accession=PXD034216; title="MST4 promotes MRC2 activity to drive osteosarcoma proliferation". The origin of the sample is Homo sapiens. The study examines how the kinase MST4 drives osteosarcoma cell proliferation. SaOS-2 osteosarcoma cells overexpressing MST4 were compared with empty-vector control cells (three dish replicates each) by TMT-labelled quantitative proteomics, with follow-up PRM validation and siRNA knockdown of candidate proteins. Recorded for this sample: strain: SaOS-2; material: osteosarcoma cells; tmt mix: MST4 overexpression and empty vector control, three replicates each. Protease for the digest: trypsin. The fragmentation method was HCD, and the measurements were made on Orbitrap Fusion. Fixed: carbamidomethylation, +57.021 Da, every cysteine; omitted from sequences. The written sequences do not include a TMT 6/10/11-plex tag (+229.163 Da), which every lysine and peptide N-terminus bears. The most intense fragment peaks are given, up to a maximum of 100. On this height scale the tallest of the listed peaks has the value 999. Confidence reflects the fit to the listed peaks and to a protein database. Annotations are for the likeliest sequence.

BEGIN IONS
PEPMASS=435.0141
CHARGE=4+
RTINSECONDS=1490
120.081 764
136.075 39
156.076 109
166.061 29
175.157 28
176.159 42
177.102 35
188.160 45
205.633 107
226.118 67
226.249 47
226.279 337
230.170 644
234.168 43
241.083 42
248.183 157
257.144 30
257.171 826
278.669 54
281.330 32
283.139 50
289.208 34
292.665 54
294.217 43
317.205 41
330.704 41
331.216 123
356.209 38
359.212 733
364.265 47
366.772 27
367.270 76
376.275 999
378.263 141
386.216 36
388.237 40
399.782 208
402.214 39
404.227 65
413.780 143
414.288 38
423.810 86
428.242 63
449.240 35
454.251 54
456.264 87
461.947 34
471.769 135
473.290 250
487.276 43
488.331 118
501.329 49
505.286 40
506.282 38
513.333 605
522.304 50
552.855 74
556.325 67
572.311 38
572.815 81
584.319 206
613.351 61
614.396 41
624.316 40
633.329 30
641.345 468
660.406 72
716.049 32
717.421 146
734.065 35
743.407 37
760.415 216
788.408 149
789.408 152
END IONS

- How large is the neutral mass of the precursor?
  In daltons, 1736.027, from (m/z − 1.00728) × 4.

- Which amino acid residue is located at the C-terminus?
  Lysine, i.e. K.

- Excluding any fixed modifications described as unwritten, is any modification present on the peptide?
  No, none.

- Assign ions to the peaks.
  376.275  y1 +K
367.270  y2++ +K
423.810  y3++ +I
488.331  y4++ +E
552.855  y5++ +E
317.205  b1 +S
404.227  b2 +S
505.286  b3 +T
633.329  b4 +Q
487.276  b3-H2O
289.208  a1
230.170  intact tag

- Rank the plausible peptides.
  SSTQEEIKK [0.99]

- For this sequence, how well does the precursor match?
  m/z calculated: 435.0145. Resulting error: -0.9 ppm.

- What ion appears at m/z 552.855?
  m/z 552.855, ion y5++, the last 5 residues (EEIKK), charge 2+.

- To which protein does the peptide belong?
  Cofilin-2 (CFL2, Q9Y281), residues 23 to 31.